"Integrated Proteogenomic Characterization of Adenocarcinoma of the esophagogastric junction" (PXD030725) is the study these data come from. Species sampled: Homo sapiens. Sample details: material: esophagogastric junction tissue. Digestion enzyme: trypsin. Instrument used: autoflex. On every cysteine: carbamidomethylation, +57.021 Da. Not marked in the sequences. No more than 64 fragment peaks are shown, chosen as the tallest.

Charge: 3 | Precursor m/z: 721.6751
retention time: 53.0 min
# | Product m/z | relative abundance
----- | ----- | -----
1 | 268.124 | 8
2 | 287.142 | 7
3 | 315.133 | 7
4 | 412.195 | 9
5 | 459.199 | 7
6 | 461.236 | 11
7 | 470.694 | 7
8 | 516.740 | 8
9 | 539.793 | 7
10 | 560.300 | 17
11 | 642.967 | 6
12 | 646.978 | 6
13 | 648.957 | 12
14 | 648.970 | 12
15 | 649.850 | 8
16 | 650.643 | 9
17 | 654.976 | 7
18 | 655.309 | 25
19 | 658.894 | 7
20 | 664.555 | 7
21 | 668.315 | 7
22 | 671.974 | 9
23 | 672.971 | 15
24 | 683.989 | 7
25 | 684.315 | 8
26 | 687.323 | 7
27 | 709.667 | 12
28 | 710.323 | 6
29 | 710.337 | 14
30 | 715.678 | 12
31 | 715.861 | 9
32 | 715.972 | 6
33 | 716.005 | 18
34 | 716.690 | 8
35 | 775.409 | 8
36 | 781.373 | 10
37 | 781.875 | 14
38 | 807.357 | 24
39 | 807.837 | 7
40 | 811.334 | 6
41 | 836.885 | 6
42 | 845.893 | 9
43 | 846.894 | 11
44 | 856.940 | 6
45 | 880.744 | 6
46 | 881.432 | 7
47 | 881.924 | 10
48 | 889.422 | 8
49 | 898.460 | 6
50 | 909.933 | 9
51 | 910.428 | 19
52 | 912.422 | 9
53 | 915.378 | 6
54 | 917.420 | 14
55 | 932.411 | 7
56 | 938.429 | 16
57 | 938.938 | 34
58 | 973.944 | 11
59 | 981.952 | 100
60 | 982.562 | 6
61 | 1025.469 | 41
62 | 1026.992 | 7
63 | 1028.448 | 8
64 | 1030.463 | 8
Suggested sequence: LSSGGAEMFHVQEMVVGQEK
Confidence: confident
PTMs: none
Molecular formula: C92H147N25O31S2
Mass error: -4.7 ppm
Intensity explained: 46%
Cleavages seen: 11 of 19
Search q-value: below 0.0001
Precursor neutral mass: 2162.003 Da
Matched peaks: 981.95 y18++, 1025.47 y19++, 938.94 y17++ isotope, 910.43 y16++ isotope, 716.01 precursor-NH3+++, 560.30 y5, 938.43 y17++, 781.88 y13++ isotope, 715.68 precursor-H2O+++, 461.24 y4, 781.37 y13++, 845.89 y14++, 715.86 y12++, 909.93 y16++, 687.32 b13++, 881.43 y15++, 654.98 y18+++, 836.89 y14-H2O++